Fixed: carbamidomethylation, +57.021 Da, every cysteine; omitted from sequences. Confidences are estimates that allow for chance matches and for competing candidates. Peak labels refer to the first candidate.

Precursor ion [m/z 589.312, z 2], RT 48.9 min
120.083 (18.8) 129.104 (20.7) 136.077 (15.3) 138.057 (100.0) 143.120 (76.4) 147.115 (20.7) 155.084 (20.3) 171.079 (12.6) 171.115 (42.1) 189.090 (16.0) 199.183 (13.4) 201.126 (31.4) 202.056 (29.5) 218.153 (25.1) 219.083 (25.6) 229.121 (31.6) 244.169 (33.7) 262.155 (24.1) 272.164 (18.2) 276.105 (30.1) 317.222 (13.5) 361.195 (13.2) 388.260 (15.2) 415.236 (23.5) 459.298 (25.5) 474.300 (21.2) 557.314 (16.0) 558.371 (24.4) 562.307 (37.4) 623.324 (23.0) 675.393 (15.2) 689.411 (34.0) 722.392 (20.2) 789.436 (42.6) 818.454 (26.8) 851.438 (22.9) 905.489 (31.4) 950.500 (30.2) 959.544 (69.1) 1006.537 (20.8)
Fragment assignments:
* 147.115 = y1+ +K
* 244.169 = y2+ +P
* 415.236 = y4+ +GN
* 562.307 = y5+ +F
* 675.393 = y6+ +L
* 789.436 = y7+ +N
* 959.544 = y9+ +GL
* 219.083 = b2+ +AM[+15.9949]
* 276.105 = b3+ +G
* 129.104 = y1-H2O+
* 155.084 = b2-CH4SO+
* 557.314 = parent-CH4SO++
* 120.083 = Imm-F
Matches:
1. AM[+15.9949]GLNLFGNPK (prob. 0.99)
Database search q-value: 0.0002; Measured neutral mass: 1176.609 Da
Apparently also in the isolation window: GLTSEMVAAVAK (2+, m/z 588.83): b2+ 171.115, y2+ 218.153, b3+ 272.164, y3+ 317.222, y4+ 388.260, y5+ 459.298, y6+ 558.371, y7+ 689.411, y8+ 818.454, y9+ 905.489, y10+ 1006.537

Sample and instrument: Sample details: material: bacterial cells; medium: meat simulation medium; time: exponential growth phase. Proteins were digested with trypsin. Instrument: Q Exactive HF-X (fragmentation by HCD).